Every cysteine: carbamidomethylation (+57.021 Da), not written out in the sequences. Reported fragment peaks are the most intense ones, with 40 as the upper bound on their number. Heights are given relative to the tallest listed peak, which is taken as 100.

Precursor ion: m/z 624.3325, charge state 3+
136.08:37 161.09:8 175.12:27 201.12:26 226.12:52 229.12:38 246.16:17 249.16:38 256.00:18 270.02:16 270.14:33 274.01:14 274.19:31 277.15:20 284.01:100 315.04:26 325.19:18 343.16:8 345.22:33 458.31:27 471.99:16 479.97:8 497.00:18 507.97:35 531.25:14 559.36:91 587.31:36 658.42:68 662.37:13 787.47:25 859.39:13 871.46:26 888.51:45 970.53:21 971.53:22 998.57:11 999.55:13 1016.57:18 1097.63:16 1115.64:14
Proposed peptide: STVENPQVQTEVTLVAR 0.99
Modifications: none; Theoretical neutral mass: 1869.9796 Da; Error: -2.1 ppm; Bond coverage: 11 of 16; Protein: RUN and FYVE domain-containing protein 4 (RUFY4, Q6ZNE9); Organism: Homo sapiens; Neutral mass: 1869.976 Da; Residues whose order the peaks leave open: S1-N5, P6-Q7
Matched peaks: {"559.36": "y5", "658.42": "y6", "226.12": "internal PQ", "888.51": "y8", "229.12": "internal VE", "345.22": "y3", "270.14": "b3-H2O", "175.12": "y1", "458.31": "y4", "201.12": "internal TV", "787.47": "y7", "1016.57": "y9", "325.19": "internal PQV", "246.16": "y2", "1097.63": "y10-H2O", "1115.64": "y10", "531.25": "b5", "999.55": "y9-NH3", "161.09": "a2", "343.16": "internal VEN"}

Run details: Taxon: Homo sapiens. The experiment used HCD for fragmentation.